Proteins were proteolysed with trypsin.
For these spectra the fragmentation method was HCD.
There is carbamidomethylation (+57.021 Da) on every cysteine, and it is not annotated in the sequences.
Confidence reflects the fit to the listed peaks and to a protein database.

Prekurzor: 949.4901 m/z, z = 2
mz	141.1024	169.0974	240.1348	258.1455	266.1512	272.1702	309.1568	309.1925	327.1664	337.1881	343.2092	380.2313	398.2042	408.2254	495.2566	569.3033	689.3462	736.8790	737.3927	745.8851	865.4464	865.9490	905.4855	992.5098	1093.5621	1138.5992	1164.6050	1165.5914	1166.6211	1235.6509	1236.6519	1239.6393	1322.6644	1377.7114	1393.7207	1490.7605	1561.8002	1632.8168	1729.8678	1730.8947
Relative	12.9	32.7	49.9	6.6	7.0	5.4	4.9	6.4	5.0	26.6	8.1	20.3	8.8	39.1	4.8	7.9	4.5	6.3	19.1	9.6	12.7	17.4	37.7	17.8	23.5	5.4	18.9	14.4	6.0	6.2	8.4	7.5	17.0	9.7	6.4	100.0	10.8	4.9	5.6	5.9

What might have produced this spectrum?
1. PAPAAPASAATSPAPAPEAPR, 0.99

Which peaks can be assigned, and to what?
y16 (1490.7605) | internal APA (240.1348) | b5 (408.2254) | y9 (905.4855) | b2 (169.0974) | b4 (337.1881) | y11 (1093.5621) | a5 (380.2313) | y7 (737.3927) | y12 (1164.6050) | y10 (992.5098) | y19^2 iso1 (865.9490) | y14 (1322.6644) | a2 (141.1024) | y19^2 (865.4464) | y17 (1561.8002) | y16^2 (745.8851) | internal PASAA (398.2042) | y13 iso1 (1236.6519) | y3 (343.2092) | y5 (569.3033) | b3 (266.1512) | a4 (309.1925) | y15 (1393.7207) | y16-18^2 (736.8790) | y13 (1235.6509) | y19 (1729.8678) | y2 (272.1702) | internal APAS (327.1664) | y18 (1632.8168) | internal PAAPAS (495.2566)

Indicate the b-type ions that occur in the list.
b2, b3, b4 and b5.

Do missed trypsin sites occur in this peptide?
Missed cleavages: none.

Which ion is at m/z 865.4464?
What appears at m/z 865.4464 is y19^2, namely the last 19 residues (PAAPASAATSPAPAPEAPR), charge 2+.

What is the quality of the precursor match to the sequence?
Error -2.0 ppm vs. calculated m/z 949.4920.